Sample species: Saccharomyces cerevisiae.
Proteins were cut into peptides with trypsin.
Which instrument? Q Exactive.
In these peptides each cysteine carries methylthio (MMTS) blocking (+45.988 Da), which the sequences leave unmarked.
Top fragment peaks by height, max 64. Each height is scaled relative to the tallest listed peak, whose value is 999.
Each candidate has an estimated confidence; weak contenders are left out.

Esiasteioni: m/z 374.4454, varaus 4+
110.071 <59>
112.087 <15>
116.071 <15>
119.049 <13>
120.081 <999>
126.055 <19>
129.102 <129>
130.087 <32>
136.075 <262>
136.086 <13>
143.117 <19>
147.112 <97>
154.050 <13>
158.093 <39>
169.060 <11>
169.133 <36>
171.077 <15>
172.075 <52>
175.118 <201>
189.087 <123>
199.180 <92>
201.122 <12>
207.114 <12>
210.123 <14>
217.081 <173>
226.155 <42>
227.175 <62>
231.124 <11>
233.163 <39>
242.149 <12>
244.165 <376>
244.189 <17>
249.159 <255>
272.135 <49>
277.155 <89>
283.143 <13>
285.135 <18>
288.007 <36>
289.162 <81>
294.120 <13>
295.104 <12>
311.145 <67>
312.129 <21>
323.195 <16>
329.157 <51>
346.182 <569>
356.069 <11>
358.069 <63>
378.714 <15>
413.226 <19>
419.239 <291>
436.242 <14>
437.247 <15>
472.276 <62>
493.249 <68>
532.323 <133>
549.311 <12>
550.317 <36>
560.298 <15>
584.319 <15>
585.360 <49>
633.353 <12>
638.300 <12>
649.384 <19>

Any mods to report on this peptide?
The answer is no.

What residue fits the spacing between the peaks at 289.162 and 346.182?
Peak-to-peak difference 57.020; matches glycine (G), residue mass 57.021.

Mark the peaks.
* 175.118 = y1
* 289.162 = y2
* 346.182 = y3
* 493.249 = y4
* 413.226 = b3
* 560.298 = b4
* 158.093 = y1-NH3
* 272.135 = y2-NH3
* 329.157 = y3-NH3
* 242.149 = int IQ
* 285.135 = int HF
* 110.071 = H immonium
* 112.087 = R-NH3 immonium
* 120.081 = F immonium

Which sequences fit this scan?
FKHFIQGGSFGNR
Certainty: firm

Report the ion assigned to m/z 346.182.
Peak at m/z 346.182, assigned y3: the last 3 residues (GNR), charge 1+.

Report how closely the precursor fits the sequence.
With a calculated m/z of 374.4455, the error comes to -0.2 ppm.

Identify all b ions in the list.
b3 and b4.

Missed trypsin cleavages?
Missed cleavages: 1; C-terminal to K2.